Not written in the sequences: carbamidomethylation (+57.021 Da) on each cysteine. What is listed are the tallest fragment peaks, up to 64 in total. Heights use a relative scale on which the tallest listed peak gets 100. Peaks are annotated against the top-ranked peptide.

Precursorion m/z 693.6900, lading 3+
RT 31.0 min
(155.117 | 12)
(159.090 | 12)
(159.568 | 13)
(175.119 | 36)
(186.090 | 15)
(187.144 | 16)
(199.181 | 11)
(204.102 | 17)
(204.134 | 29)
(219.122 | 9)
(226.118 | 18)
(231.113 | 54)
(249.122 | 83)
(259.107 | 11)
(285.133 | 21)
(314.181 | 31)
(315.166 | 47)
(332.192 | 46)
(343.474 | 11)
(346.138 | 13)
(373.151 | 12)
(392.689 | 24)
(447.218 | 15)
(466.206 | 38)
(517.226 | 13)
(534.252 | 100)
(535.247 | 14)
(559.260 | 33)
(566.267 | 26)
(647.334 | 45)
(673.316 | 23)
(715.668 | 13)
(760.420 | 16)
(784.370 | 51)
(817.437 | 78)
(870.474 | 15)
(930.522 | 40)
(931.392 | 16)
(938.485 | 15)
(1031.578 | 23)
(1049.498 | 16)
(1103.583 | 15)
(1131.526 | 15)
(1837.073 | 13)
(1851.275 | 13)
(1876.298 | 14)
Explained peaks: {"204.134": "y2 +GK", "332.192": "y3 +Q", "447.218": "y4 +D", "534.252": "y5 +S", "647.334": "y6 +L", "760.420": "y7 +L", "817.437": "y8 +G", "930.522": "y9 +L", "1031.578": "y10 +T", "314.181": "y3-H2O", "315.166": "y3-NH3", "517.226": "y5-NH3", "259.107": "b2-H2O", "346.138": "b3-H2O", "559.260": "b5-H2O", "784.370": "b7-H2O", "392.689": "b7-H2O²⁺", "466.206": "b8-H2O²⁺", "1131.526": "b10-H2O", "566.267": "b10-H2O²⁺", "249.122": "a2", "226.118": "PQ internal", "373.151": "PQM[Oxidation] internal"}
Top candidate: EFSGRPQM[Oxidation]VTLGLLSDQGK
Estimated confidence: very high, 99%
Modifications: oxidation on M8
Intensity explained: 67%
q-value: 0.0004
Observed mass: 2078.048 Da
Residues whose order the peaks leave open: E1-V9, G18-K19

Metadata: Organism of origin: Mus musculus. Conditions of this sample: run type: fraction series; material: testis mitochondria; genotype: ClpP knockout; extract: digitonin-solubilised mitochondrial complexes, blue native gel slice. Digested with trypsin. Mass spectrometer: Q Exactive. Fragmentation method: HCD.